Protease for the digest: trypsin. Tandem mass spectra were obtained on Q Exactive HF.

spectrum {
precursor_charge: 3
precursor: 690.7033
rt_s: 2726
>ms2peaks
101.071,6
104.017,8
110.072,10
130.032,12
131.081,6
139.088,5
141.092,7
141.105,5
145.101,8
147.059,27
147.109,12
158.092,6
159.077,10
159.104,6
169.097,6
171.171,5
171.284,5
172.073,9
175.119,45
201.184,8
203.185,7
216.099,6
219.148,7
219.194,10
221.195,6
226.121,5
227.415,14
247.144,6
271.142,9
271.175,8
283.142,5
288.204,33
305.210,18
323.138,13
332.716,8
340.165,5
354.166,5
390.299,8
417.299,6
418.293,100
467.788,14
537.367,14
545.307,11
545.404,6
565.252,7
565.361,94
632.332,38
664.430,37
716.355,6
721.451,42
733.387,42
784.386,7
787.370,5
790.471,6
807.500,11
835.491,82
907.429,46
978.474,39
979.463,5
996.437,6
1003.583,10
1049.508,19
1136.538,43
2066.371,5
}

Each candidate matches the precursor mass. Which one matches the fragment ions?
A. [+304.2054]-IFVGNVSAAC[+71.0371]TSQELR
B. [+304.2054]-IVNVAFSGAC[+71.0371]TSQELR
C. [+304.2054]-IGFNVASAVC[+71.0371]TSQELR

A, peptide [+304.2054]-IFVGNVSAAC[+71.0371]TSQELR. In terms of matched b and y ions, the counts are 14 for A, 8 for B and 8 for C.

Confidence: highly likely
Matched peaks: 101.071: imm Q | 131.081: int. SA-CO | 158.092: y1-NH3 | 159.077: int. SA | 172.073: int. GN | 175.119: y1 | 216.099: int. SQ | 219.148: int. FV-CO | 247.144: int. FV | 271.142: int. VGN | 271.175: y2-NH3 | 288.204: y2 | 305.210: whole tag | 390.299: a1 | 418.293: b1 | 537.367: a2 | 545.307: y4 | 565.361: b2 | 632.332: y5 | 664.430: b3 | 716.355: y6-NH3 | 721.451: b4 | 733.387: y6 | 807.500: a5 | 835.491: b5 | 907.429: y7 | 978.474: y8 | 1003.583: b7-H2O | 1049.508: y9 | 1136.538: y10